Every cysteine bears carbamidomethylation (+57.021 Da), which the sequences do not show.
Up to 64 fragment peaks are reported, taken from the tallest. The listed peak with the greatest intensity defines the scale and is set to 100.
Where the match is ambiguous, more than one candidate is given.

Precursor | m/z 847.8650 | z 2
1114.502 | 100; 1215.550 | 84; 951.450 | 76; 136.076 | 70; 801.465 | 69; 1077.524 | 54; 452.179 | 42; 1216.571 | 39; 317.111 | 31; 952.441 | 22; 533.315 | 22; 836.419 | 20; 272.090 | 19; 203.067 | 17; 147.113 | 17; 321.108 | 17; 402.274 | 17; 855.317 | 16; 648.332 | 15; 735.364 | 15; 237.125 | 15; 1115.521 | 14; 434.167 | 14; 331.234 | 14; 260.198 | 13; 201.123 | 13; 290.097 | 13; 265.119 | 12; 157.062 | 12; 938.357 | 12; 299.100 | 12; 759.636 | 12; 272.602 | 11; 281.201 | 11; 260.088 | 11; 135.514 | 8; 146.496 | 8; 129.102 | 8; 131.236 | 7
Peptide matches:
#1 SDGGYTYDTSDMAAIK [confident]
PTMs: none | Monoisotopic mass: 1693.7141 Da | Precursor mass error: +0.8 ppm | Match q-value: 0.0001 | Protein: Probable arginine--tRNA ligase, cytoplasmic (LOC113497820, A0A7E5VYG1) | Organism: Trichoplusia ni | Neutral mass: 1693.715 Da | Order taken from the database: S1-D2
Explained peaks:
147.11,y1
260.20,y2
331.23,y3
402.27,y4
533.32,y5
648.33,y6
735.36,y7
836.42,y8
951.45,y9
1114.50,y10
1215.55,y11
203.07,b2
260.09,b3
317.11,b4
129.10,y1-H2O
299.10,b4-H2O
237.13,int. YT-CO
265.12,int. YT
136.08,imm(Y)

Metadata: Species in the dataset: Spodoptera frugiperda and Trichoplusia ni. Sample conditions: strain: High Five; material: cells; extract: tryptic peptides, high pH reversed-phase prefractionated; method: MaxQuant Andromeda peak list, HCD FTMS. Enzyme: trypsin. Processing: isotope clusters collapsed and converted to charge 1; other peaks left as measured.